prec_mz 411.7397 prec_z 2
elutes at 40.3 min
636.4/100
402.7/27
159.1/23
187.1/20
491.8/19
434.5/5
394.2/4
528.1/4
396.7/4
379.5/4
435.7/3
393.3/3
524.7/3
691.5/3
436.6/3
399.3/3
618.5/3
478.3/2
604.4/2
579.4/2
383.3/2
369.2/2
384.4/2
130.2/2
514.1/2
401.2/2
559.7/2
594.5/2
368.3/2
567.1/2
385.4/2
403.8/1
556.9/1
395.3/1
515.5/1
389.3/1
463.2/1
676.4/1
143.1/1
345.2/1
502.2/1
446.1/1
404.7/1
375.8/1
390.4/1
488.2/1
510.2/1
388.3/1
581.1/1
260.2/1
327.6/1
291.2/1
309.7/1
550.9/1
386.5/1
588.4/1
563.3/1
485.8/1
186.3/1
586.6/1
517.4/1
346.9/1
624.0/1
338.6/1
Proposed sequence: SVGTFAIK, secure, 99%
Bonds covered: 3 of 7
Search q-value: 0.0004
Species: Staphylococcus aureus
Stretches of unproven order: S1-V2, F5-K8
Annotated peaks:
159.1,a_2
187.1,b_2
402.7,prec-18^2
478.3,y_4
579.4,y_5
618.5,y_6-18
636.4,y_6

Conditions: The sample was taken from Staphylococcus aureus subsp. aureus str. Newman. Sample conditions: strain: Newman; material: cells; medium: chemically defined medium without methionine; treatment: methionine addition after methionine deprivation; dose: 10 mM methionine; time: 240 min after methionine addition; method: Orbitrap Elite, label-free. Digestion enzyme: trypsin. MS2 fragmentation method: CID. MS2 resolution: low (0.5 m/z tolerance).